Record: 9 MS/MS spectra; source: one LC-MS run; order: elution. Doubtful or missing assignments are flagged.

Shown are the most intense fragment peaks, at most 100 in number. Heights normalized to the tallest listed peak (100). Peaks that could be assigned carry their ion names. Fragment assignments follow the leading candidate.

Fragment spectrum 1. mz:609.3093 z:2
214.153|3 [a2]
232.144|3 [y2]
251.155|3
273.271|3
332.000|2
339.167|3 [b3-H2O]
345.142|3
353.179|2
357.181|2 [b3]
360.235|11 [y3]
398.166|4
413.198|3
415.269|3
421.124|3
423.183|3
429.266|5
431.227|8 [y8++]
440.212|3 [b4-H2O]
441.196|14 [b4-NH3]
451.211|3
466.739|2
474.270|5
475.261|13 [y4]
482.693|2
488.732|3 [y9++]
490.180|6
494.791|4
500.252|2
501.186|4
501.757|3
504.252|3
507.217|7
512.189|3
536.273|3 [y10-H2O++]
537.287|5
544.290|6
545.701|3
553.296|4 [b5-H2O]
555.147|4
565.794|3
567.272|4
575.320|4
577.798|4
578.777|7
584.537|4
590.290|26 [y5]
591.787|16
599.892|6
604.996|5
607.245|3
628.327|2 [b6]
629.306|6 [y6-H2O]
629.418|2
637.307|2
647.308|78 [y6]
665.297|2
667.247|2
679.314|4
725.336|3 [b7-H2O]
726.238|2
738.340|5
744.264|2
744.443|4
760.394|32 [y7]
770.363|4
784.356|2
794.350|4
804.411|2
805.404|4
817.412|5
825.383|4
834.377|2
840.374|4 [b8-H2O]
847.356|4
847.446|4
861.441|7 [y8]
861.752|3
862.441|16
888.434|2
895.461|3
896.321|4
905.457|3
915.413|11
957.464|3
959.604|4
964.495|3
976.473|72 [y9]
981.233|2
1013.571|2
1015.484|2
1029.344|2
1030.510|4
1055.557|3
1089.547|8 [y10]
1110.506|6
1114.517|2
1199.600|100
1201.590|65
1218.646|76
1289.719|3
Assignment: QLDTLGN[Deamidated]DKGR (high, 99%)
Modified residues: deamidation on N7
Mass error: -0.6 ppm
Matched intensity: 37%
Cleavages seen: 9 of 10
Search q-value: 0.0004
Organism: Homo sapiens

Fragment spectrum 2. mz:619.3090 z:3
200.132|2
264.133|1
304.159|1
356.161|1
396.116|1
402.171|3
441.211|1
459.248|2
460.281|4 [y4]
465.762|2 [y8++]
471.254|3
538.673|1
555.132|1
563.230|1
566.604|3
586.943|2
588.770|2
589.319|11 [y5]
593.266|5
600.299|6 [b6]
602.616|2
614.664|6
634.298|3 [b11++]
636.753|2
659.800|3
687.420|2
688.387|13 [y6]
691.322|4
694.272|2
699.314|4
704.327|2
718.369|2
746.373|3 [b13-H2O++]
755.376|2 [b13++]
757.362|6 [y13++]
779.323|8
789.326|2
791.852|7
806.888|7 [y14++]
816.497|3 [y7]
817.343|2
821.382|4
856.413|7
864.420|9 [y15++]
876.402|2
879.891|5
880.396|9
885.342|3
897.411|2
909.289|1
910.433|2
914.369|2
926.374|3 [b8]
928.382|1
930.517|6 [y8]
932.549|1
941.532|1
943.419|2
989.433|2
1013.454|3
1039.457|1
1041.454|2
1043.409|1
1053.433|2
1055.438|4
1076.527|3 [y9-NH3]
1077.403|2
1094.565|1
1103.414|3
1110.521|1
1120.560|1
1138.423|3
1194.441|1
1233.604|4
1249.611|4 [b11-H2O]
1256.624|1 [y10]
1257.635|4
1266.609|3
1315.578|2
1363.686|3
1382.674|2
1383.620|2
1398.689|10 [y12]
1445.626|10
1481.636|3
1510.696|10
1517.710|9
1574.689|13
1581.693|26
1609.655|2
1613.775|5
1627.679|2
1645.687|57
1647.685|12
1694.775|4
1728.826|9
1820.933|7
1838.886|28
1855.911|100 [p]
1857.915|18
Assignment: KDVDAAYM[Dioxidation]NKVELEAK (fairly high, 90%)
Modified residues: dioxidation on M8
Mass error: +1.0 ppm
Matched intensity: 34%
Cleavages seen: 11 of 15
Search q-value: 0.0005

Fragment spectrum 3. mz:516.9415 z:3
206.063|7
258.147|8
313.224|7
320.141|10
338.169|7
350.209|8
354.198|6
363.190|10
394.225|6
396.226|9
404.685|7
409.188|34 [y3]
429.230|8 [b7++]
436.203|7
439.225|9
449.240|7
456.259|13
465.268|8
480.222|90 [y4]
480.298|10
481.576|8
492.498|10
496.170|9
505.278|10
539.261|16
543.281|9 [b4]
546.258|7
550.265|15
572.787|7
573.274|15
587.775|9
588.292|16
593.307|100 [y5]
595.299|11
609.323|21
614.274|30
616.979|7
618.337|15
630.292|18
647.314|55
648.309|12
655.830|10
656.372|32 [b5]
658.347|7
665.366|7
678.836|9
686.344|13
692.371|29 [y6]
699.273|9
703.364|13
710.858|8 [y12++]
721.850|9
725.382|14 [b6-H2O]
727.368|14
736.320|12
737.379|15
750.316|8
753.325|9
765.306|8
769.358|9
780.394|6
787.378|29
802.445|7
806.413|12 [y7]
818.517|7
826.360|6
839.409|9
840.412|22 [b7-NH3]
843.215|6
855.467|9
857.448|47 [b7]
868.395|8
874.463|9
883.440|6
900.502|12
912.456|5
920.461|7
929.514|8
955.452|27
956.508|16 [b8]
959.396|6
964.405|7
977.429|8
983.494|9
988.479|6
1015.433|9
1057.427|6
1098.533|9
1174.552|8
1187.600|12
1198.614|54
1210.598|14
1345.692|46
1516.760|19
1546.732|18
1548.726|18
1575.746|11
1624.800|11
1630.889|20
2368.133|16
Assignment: KREELSNVLAAM[Dioxidation]R (fairly high, 90%)
Modified residues: dioxidation on M12
Mass error: -4.1 ppm
Matched intensity: 29%
Cleavages seen: 8 of 12
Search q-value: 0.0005
Organism: Homo sapiens

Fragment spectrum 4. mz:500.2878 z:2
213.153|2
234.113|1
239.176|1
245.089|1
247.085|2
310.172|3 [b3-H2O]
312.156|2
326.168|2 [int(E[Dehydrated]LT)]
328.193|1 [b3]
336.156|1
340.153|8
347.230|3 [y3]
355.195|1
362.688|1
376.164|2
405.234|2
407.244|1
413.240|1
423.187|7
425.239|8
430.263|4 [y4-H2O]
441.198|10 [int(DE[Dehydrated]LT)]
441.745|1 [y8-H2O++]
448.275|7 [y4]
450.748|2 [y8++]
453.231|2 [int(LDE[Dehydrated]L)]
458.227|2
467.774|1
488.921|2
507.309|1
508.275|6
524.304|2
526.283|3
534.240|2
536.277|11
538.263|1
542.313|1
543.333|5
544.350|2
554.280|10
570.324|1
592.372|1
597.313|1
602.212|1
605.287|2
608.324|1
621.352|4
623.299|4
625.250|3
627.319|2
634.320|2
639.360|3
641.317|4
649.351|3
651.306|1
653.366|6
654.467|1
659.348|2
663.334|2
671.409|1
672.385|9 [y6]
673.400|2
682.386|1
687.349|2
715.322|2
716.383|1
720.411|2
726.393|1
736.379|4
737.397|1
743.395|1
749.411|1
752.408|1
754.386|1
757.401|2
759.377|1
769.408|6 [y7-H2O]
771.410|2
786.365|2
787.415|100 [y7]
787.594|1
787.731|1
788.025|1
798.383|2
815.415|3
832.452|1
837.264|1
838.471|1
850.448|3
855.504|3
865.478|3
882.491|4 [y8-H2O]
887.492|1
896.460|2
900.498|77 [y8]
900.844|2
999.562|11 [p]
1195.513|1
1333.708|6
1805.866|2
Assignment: VLDE[Dehydrated]LTLSK (low, 40%); or VLD[Dehydrated]ELTLSK (low, 40%); or VLDELT[Dehydrated]LSK (very low, 10%); or something else (very low, 10%)
The site of the modification is ambiguous.
Organism: Homo sapiens

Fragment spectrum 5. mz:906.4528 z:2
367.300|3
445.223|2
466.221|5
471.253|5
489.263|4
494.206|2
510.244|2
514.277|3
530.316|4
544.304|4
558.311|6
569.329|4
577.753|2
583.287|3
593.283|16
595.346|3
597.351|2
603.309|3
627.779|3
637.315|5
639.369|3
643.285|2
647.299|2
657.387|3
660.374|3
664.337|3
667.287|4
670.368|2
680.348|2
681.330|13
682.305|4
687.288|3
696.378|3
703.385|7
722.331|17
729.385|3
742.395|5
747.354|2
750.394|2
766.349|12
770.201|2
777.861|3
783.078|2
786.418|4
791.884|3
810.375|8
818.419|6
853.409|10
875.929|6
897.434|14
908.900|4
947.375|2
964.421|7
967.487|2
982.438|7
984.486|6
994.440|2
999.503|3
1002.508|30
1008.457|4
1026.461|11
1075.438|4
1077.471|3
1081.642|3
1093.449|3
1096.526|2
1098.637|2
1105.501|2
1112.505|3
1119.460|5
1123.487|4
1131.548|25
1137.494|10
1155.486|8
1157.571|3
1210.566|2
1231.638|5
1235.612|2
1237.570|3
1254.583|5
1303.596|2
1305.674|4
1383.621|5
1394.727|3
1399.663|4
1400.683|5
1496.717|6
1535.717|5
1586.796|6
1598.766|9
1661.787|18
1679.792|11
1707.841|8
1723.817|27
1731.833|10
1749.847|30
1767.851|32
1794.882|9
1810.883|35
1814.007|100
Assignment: no confident match

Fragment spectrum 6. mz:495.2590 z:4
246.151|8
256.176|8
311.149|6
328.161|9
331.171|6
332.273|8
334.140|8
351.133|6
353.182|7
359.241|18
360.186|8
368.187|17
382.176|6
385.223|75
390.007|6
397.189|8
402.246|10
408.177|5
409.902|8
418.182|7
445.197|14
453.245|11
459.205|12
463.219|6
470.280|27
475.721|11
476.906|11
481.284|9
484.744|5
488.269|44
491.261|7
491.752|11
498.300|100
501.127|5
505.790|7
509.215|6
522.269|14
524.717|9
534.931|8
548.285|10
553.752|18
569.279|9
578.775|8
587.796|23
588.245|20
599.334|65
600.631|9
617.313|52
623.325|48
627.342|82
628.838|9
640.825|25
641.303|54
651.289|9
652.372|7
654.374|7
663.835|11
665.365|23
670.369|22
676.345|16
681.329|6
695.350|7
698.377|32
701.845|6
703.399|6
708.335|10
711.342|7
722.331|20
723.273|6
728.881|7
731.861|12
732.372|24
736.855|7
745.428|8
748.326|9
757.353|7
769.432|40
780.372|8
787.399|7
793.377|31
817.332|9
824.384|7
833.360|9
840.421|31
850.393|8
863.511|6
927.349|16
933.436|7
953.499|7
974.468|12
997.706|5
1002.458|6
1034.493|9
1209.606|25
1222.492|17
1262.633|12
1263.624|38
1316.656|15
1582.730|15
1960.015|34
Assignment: unidentified

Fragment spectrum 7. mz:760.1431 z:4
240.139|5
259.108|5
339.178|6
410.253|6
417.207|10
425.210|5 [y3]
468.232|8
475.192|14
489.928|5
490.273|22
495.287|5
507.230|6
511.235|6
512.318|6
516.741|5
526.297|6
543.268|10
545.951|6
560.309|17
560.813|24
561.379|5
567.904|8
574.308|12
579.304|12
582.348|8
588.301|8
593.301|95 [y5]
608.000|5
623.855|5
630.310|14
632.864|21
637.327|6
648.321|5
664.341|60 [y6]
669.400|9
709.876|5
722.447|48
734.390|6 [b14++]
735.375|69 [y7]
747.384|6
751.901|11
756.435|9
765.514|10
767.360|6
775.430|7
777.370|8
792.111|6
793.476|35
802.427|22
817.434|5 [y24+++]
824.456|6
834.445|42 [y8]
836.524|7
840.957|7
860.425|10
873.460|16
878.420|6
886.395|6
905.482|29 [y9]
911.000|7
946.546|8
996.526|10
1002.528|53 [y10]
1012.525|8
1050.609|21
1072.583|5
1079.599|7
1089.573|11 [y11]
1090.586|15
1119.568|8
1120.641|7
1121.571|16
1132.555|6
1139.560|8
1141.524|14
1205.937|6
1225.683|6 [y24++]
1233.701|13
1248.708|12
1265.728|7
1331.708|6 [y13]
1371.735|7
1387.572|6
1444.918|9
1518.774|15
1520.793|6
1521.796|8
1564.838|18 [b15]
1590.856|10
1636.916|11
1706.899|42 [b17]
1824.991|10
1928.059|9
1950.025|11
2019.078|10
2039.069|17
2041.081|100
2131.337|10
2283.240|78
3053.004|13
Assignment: LGGSSWPGYVRPLPPAAIESPAVAAPAYSR (fairly high, 90%)
Modified residues: none
Mass error: -12.8 ppm
Matched intensity: 30%
Cleavages seen: 12 of 29
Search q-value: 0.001
Organism: Homo sapiens

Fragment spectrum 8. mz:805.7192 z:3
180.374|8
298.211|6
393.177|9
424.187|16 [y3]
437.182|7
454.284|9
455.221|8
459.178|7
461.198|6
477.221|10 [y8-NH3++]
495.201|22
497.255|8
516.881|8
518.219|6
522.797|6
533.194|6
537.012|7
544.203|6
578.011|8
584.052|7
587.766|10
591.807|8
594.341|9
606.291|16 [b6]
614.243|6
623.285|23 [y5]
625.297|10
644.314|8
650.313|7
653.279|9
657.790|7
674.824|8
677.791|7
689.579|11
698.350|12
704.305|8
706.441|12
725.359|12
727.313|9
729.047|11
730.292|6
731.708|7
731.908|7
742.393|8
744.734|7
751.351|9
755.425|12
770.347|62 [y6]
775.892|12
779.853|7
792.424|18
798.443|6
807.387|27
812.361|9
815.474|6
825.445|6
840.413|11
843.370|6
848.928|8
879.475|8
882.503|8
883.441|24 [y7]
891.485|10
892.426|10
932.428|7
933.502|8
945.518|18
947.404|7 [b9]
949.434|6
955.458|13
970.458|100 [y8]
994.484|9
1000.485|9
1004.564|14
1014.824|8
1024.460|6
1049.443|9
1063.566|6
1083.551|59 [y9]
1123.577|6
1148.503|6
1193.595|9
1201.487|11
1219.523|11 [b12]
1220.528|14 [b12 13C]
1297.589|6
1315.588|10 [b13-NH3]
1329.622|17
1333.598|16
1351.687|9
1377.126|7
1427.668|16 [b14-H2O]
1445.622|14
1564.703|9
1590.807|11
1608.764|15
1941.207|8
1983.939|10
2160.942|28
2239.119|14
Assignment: AVTGYNDPETGNIISLFQAM[Dioxidation]NK (very low, 35%); or something else (medium, 65%)

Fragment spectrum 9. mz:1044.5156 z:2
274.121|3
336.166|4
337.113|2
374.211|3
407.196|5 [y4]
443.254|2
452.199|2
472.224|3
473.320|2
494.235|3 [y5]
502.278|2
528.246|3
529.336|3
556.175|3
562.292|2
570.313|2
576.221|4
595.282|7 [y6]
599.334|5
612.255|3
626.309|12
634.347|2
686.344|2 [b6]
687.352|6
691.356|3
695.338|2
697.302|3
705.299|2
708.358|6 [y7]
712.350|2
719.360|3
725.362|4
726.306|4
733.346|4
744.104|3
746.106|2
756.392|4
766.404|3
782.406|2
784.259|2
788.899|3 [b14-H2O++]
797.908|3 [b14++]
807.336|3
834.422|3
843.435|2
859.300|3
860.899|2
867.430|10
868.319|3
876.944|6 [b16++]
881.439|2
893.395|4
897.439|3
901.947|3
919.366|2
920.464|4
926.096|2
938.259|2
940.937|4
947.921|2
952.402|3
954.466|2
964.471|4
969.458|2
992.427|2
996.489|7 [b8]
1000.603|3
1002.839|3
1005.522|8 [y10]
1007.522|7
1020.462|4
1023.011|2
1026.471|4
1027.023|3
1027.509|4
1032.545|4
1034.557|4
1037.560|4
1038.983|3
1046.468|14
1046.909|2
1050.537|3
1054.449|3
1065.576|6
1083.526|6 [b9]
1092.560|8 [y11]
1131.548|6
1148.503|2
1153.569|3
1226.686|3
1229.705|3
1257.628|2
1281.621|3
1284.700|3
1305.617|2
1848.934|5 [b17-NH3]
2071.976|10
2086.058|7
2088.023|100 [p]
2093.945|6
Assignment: SKENNIFYSPISITSALGM[Oxidation] (medium, 75%); or something else (very low, 25%)

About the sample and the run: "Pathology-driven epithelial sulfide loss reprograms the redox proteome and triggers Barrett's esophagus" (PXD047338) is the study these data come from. The specimen is from Homo sapiens. Recorded for this sample: material: esophageal biopsy. The peptides come from proteins digested with trypsin. The instrument used was timsTOF Pro 2.